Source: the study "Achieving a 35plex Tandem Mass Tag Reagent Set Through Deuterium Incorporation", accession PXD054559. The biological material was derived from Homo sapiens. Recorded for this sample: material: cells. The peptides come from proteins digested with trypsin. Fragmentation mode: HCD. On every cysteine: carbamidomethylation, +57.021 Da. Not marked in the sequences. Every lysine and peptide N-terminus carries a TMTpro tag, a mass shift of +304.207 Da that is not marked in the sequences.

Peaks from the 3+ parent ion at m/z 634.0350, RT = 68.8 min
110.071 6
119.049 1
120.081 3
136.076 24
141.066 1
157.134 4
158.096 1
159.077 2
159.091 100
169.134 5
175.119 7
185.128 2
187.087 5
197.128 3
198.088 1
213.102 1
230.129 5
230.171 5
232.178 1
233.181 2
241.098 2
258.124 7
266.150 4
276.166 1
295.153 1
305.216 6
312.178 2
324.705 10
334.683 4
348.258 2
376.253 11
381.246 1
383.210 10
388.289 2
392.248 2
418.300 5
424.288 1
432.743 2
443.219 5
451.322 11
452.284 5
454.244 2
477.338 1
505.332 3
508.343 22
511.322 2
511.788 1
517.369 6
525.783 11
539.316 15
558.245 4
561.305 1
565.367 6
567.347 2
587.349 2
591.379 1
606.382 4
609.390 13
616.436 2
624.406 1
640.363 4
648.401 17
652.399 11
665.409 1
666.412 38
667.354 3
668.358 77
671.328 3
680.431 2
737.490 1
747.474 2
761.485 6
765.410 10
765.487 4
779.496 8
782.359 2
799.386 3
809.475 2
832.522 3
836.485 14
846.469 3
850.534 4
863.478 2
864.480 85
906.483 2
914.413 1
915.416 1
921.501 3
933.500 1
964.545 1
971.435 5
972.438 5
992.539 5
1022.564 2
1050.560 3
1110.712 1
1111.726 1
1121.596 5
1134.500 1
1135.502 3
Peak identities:
ion	m/z
y(1)+	451.322
y(2)+	508.343
y(3)+	609.390
y(4)+	666.412
y(5)+	779.496
y(6)+	850.534
b(1)+	376.253
b(2)+	539.316
b(3)+	668.358
b(4)+	765.410
b(5)+	864.480
b(6)+	1050.560
b(7)+	1121.596
y(3)-H2O+	591.379
y(4)-H2O+	648.401
y(4)-H2O++	324.705
y(5)-H2O+	761.485
y(5)-H2O++	381.246
y(6)-H2O+	832.522
b(5)-H2O+	846.469
a(1)+	348.258
a(2)+	511.322
a(3)+	640.363
a(5)+	836.485
a(6)+	1022.564
internal-GT-H2O	141.066
internal-AI-CO	157.134
internal-GT	159.077
internal-PV-CO	169.134
internal-AI	185.128
internal-PV	197.128
internal-WA-CO	230.129
internal-WA	258.124
internal-PVW	383.210
internal-PVWA	454.244
imm(Y)	136.076
imm(W)	159.091
tag ion	305.216
Plausible peptides:
1. AYEPVWAIGTGK (confidence 99%)
Mods: only the fixed ones
Calculated monoisotopic mass: 1899.0751 Da
Mass error: +4.2 ppm
Intensity explained: 75%
Cleavages seen: 11 of 11
Organism: Homo sapiens
Observed mass: 1899.083 Da
Peptide ends: one end was not made by the enzyme
Residues the ladder does not order: none